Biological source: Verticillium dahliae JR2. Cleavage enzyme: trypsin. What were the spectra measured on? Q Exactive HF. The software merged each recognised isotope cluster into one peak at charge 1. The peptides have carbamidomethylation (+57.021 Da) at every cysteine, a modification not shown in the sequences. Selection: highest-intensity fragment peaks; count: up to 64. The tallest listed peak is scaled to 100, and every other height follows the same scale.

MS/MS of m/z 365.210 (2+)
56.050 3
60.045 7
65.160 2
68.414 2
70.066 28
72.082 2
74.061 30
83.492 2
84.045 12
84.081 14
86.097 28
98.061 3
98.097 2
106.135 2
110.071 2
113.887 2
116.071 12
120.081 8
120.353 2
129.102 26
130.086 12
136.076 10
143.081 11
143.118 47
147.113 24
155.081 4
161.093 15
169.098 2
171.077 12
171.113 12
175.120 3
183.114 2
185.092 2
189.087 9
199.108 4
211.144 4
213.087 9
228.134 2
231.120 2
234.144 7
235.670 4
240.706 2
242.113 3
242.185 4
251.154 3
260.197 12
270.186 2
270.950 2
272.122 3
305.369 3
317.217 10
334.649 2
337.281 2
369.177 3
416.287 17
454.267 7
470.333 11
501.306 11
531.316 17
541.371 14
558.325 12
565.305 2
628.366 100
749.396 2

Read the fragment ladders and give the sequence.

Precursor: m/z 365.210; charge: 2+; neutral mass: 728.405 Da.

From a start of water plus a proton (19.018), the y ions read from the C-terminal end:
y1 147.113: +128.095 = K
y2 260.197: +113.084 = L/I
y3 317.217: +57.020 = G
y4 416.287: +99.070 = V
y5 531.316: +115.029 = D
y6 628.366: +97.050 = P
From the end of the y ladder to the whole peptide (MH+): 101.05 = T

Peptide: TPDVGLK | calculated mass: 728.407 Da. The mass differences alone cannot distinguish L from I.

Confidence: very strong
Matched peaks: 70.066 (imm P); 72.082 (imm V); 74.061 (a1); 84.081 (imm K-17); 86.097 (imm L/I); 129.102 (y1-18); 130.086 (y1-17); 147.113 (y1); 171.113 (a2); 185.092 (int(PD-28)); 199.108 (b2); 213.087 (int(PD)); 242.185 (y2-18); 260.197 (y2); 272.122 (int(DVG)); 317.217 (y3); 369.177 (int(PDVG)); 416.287 (y4); 531.316 (y5); 628.366 (y6)